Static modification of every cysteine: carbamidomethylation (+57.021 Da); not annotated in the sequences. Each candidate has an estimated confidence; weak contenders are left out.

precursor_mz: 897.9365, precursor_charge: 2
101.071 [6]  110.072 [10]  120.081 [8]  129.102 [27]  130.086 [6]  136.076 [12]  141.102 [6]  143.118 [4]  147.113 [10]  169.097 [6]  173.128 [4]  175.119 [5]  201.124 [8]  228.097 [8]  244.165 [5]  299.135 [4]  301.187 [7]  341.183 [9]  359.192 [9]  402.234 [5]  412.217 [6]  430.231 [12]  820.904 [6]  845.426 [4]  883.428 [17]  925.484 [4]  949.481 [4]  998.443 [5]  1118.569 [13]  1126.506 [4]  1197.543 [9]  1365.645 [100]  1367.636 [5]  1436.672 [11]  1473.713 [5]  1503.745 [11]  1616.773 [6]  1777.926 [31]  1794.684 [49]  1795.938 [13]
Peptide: ASSLAPAAQDGPSNFSFK
P(correct): 90%
Lower-ranked matches: none in contention
Mods: none; Theoretical neutral mass: 1793.8584 Da; Share of listed intensity explained: 59%; Bonds covered: 7 of 17; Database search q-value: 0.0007; Protein: E3 SUMO-protein ligase RanBP2 (LOC776067, A0A8V0YKW9); Residues: 2398-2415; Species: Gallus gallus; Neutral mass: 1793.858 Da
Peak assignments: [(147.113, "y1"), (883.428, "y8"), (998.443, "y9"), (1126.506, "y10"), (1197.543, "y11"), (1365.645, "y13"), (1436.672, "y14"), (359.192, "b4"), (430.231, "b5"), (129.102, "y1-H2O"), (130.086, "y1-NH3"), (228.097, "b3-H2O"), (341.183, "b4-H2O"), (412.217, "b5-H2O"), (402.234, "a5"), (141.102, "internal AP-CO"), (169.097, "internal AP"), (173.128, "internal SL-CO"), (201.124, "internal SL"), (299.135, "internal PSN"), (101.071, "Imm-Q"), (120.081, "Imm-F")]

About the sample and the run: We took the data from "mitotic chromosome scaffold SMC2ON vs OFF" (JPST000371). The sample derives from Gallus gallus. The study compares the protein composition of mitotic chromosome scaffolds from chicken cells with the condensin subunit SMC2 switched on or off. It uses SILAC labelling so that both conditions are mixed and quantified within the same runs. Proteins were proteolysed with trypsin. Source instrument: LTQ Orbitrap Velos.